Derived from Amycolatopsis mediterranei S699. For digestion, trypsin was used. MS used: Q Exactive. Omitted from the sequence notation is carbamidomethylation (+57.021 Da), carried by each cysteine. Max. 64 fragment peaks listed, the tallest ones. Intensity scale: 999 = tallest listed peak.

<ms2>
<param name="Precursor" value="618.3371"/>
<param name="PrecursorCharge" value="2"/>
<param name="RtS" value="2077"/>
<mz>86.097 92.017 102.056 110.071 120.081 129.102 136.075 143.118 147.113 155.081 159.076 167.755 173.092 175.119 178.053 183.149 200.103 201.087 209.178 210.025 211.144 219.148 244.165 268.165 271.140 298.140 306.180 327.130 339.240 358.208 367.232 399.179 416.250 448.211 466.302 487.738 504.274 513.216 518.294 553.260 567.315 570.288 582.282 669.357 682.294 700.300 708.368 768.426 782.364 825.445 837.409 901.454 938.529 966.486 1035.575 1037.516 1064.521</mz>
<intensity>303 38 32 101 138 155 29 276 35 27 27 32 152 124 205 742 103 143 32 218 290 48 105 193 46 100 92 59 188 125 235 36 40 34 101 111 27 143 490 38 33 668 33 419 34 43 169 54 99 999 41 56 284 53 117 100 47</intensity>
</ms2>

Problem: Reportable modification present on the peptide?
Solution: No modifications to list.

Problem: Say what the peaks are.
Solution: y1 +K = 147.11, y2 +P = 244.17, y3 +N = 358.21, y5 +PD = 570.29, y6 +V = 669.36, y7 +V = 768.43, y8 +G = 825.45, y9 +L = 938.53, y10 +P = 1035.58, y10++ = 518.29, b2 +AE = 201.09, b3 +P = 298.14, b6 +LGV = 567.32, y1-H2O = 129.10, y5-NH3 = 553.26, a2 = 173.09, internal-PL-CO = 183.15, internal-PL = 211.14, internal-PLG = 268.17, internal-PDN = 327.13, internal-PLGV = 367.23, internal-PLGVV = 466.30, Imm-L/I = 86.10, Imm-E = 102.06

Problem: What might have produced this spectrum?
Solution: AEPLGVVPDNPK
Est. probability: 99%

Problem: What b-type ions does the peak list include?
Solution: b2, b3 and b6.

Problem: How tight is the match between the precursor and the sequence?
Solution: Theoretical m/z = 618.3352, thus error = +3.1 ppm.

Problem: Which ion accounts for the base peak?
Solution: m/z 825.445 is labelled y8, which refers to the last 8 residues (GVVPDNPK), charge 1+.